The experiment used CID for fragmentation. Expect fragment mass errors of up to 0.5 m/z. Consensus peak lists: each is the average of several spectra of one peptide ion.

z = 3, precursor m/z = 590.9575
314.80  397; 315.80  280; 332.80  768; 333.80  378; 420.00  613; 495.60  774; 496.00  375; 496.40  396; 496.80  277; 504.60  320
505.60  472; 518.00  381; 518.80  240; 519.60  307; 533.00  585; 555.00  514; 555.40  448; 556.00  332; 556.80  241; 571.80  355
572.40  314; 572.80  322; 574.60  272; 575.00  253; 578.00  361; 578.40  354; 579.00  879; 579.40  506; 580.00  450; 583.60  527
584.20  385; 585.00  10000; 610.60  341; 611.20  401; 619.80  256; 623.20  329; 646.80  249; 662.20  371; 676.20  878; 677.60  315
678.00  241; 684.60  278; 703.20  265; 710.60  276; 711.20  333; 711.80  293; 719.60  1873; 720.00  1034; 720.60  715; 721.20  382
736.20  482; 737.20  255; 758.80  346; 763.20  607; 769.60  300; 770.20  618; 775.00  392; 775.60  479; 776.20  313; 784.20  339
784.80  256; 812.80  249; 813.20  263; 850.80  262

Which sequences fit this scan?
1. YVC(cam)SILGGSATEISEGK (confidence 0.99)

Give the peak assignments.
y4: 420.00
precursor-H2O 3+: 585.00
b5: 623.20
y6: 662.20
b13 2+: 676.20
b14 2+: 719.60
b6: 736.20
b6 M+1: 737.20
y7: 763.20

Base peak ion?
m/z 585.00 is assigned as precursor-H2O 3+, that is, the whole peptide after loss of water.

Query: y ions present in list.
y4, y6 and y7.

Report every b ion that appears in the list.
b5, b6, b13 and b14.